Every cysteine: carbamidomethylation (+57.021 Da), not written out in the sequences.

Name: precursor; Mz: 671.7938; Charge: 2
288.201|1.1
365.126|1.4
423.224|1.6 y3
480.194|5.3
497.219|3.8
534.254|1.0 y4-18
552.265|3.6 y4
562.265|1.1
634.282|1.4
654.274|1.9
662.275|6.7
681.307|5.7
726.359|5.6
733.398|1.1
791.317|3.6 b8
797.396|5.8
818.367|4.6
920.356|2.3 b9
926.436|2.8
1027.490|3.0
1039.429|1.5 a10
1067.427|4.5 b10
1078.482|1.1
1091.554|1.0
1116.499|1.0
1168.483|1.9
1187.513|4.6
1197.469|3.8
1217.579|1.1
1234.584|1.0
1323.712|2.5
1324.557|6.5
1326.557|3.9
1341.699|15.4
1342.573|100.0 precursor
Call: EGIADMSSEFEK - 40% / something else - 60%

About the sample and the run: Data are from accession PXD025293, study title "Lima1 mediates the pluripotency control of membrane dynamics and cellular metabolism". The sample under study is from Mus musculus. Digest: trypsin. The mass spectrometer used for acquisition was timsTOF Pro. The peak lists were processed by MaxQuant, which moves fragments of known charge to their 1+ m/z.